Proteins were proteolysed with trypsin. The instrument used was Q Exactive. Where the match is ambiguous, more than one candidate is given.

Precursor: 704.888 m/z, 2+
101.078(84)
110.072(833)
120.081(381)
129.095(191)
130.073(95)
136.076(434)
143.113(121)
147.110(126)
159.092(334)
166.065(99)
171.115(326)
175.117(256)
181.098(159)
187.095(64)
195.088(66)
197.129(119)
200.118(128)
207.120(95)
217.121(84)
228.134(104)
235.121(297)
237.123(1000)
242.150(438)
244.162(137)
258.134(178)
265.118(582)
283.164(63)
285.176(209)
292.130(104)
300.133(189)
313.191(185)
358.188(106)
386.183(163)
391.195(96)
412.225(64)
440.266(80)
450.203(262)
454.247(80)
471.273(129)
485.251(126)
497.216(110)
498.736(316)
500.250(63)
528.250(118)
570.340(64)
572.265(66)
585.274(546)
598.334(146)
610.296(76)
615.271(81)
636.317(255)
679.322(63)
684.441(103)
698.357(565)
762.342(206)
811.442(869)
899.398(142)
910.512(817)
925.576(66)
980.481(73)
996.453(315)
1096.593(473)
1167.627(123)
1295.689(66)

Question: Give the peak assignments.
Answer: 175.117 = y1 +R | 391.195 = y3 +SE | 528.250 = y4 +H | 585.274 = y5 +G | 698.357 = y6 +L | 811.442 = y7 +I | 910.512 = y8 +V | 1096.593 = y9 +W | 1167.627 = y10 +A | 1295.689 = y12 +GA | 171.115 = b2 +IG | 242.150 = b3 +A | 313.191 = b4 +A | 598.334 = b6 +WV | 570.340 = a6 | 195.088 = GH internal | 386.183 = GAAW internal | 110.072 = immonium H | 159.092 = immonium W

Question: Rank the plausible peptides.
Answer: IGAAWVILGHSER 99%

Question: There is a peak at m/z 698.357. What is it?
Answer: Assignment for m/z 698.357: y6, i.e. the last 6 residues (LGHSER), charge 1+.

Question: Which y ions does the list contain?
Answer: y1, y3, y4, y5, y6, y7, y8, y9, y10 and y12.

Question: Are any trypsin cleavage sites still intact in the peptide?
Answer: No, none.

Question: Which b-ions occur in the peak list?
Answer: b2, b3, b4 and b6.